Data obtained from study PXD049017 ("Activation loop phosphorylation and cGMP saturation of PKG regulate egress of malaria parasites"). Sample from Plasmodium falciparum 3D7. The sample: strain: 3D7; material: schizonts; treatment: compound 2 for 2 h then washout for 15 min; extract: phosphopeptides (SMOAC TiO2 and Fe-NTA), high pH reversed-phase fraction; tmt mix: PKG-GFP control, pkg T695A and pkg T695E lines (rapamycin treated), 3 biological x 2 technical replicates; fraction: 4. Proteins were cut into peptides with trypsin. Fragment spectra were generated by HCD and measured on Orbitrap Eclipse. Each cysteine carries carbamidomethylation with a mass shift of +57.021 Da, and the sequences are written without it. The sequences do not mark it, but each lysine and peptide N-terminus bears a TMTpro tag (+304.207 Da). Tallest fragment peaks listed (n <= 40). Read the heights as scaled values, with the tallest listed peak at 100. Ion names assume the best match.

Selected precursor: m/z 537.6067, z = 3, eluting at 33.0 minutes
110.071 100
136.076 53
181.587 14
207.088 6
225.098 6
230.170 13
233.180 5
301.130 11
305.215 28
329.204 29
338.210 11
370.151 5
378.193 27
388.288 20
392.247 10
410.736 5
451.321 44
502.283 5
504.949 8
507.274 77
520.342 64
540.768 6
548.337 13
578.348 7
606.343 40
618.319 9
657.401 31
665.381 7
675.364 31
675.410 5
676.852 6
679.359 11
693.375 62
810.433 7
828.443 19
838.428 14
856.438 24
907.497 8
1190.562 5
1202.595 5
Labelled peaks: 110.071 (immonium H); 136.076 (immonium Y); 301.130 (int(YH)); 305.215 (cleaved tag); 329.204 (y3-H3PO4++); 378.193 (y3++); 392.247 (b1+); 410.736 (y4-H3PO4++); 451.321 (y1+); 504.949 (prec-H3PO4+++); 507.274 (b2+); 520.342 (y2-H3PO4+); 578.348 (a3+); 606.343 (b3+); 618.319 (y2+); 657.401 (y3-H3PO4+); 665.381 (a4+); 675.364 (b4-H2O+); 693.375 (b4+); 828.443 (a5+); 838.428 (b5-H2O+); 856.438 (b5+); 907.497 (y5-H3PO4+)
Match: SDVSYHS(ph)K - confident, 99%
Elemental formula: C55[13C]14H110N13[15N]4O24P | Precursor error: -1.0 ppm | Share of listed intensity explained: 83% | Backbone bonds with an ion: 7 of 7 | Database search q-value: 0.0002 | Species: Plasmodium falciparum | Stretches of unproven order: none